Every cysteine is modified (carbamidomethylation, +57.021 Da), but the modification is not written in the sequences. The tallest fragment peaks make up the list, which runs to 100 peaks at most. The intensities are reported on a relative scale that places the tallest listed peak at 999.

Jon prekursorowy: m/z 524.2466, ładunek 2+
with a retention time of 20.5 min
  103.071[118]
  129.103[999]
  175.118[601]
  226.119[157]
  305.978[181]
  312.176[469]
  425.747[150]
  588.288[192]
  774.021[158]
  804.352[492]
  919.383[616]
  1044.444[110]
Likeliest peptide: KDTDFEHR
Estimated probability: 0.99
Modified residues: none
Monoisotopic mass: 1046.4781 Da
Precursor error: +0.5 ppm
Explained intensity: 60%
Bond coverage: 5 of 7
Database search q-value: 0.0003
From protein: ATP-dependent 6-phosphofructokinase, liver type (PFKL, P17858)
Residues: 727-734
Organism: Homo sapiens
Residues the ladder does not order: T3-D4, F5-E6
What each peak is: 175.118 -> y1 | 312.176 -> y2 | 588.288 -> y4 | 804.352 -> y6 | 919.383 -> y7 | 226.119 -> b2-H2O

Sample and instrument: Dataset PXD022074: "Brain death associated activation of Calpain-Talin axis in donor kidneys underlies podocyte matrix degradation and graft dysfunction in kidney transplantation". Source species: Homo sapiens. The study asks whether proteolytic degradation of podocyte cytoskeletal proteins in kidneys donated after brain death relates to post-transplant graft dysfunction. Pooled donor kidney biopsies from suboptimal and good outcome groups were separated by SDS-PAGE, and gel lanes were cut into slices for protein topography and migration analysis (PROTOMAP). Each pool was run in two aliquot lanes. The sample: run type: fraction series; material: kidney cortex biopsy, pooled; fraction: gel slice 09. Digestion: trypsin. The data come from Q Exactive HF.